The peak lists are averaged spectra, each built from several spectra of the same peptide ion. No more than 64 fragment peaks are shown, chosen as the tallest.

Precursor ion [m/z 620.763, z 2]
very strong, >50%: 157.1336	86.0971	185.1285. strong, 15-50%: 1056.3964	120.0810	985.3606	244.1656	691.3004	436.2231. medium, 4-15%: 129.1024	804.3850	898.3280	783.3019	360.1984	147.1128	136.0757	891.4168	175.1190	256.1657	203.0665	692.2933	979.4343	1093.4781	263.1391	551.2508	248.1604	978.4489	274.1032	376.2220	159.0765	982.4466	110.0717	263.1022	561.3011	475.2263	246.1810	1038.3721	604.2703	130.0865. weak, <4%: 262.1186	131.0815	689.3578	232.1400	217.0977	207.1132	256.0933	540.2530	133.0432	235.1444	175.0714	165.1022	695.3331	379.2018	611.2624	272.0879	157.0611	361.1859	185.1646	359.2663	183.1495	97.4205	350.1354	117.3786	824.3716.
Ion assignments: {"147.11": "y1", "248.16": "y2", "379.20": "y3", "436.22": "y4", "551.25": "y5", "783.30": "y7", "898.33": "y8", "985.36": "y9", "1056.40": "y10", "185.13": "b2", "256.17": "b3", "129.10": "y1-18", "130.09": "y1-17", "361.19": "y3-18", "604.27": "y6-18", "157.13": "a2", "131.08": "AS-28 internal", "159.08": "AS internal", "175.07": "SD-28 internal", "203.07": "SD internal", "256.09": "ASD-18 internal", "274.10": "ASD internal", "86.10": "Imm-L/I"}
Peptide: AIASDC[Carboxymethyl]ADGMTK 99%
Formula: C48H81N13O21S2; Theoretical neutral mass: 1239.5111 Da; Matched intensity: 61%; Bonds covered: 9 of 11; Source protein: Dihydrolipoyl dehydrogenase (lpdA, P0A9P0); Position in protein: 387-398

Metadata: Sample from Escherichia coli. Tandem mass spectra were obtained by HCD.